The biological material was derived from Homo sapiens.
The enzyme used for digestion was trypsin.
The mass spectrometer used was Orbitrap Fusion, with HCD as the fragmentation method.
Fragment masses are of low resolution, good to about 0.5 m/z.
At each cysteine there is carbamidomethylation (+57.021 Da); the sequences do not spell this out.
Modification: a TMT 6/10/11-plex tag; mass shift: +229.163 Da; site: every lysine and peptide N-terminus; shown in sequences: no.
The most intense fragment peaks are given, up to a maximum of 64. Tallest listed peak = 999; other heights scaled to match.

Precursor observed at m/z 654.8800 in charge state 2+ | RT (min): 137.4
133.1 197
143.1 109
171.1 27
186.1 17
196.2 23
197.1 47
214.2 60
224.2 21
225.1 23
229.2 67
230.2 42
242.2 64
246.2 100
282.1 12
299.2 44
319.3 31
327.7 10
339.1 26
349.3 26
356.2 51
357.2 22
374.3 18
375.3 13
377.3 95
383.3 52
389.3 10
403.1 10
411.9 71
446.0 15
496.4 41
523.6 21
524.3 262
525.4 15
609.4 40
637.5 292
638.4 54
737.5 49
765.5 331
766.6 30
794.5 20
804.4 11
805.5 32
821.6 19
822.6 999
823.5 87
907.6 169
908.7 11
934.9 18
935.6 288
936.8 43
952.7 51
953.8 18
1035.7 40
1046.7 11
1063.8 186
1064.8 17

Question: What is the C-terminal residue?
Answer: Asparagine [N].

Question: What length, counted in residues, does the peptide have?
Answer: 9 residues in total.

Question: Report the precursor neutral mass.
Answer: With 1.00728 as the proton mass, (m/z − 1.00728) × 2 = 1307.745 Da.

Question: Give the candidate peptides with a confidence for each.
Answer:
#1 FFLQGIQLN [confident]

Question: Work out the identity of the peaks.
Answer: 133.1 -> y1+, 246.2 -> y2+, 374.3 -> y3+, 377.3 -> b1+, 524.3 -> b2+, 637.5 -> b3+, 765.5 -> b4+, 822.6 -> b5+, 935.6 -> b6+, 1063.8 -> b7+, 229.2 -> y2-NH3+, 356.2 -> y3-H2O+, 805.5 -> b5-NH3+, 349.3 -> a1+, 496.4 -> a2+, 609.4 -> a3+, 737.5 -> a4+, 794.5 -> a5+, 907.6 -> a6+, 1035.7 -> a7+, 525.4 -> b2+ 13C, 638.4 -> b3+ 13C, 766.6 -> b4+ 13C, 823.5 -> b5+ 13C, 936.8 -> b6+ 13C, 1064.8 -> b7+ 13C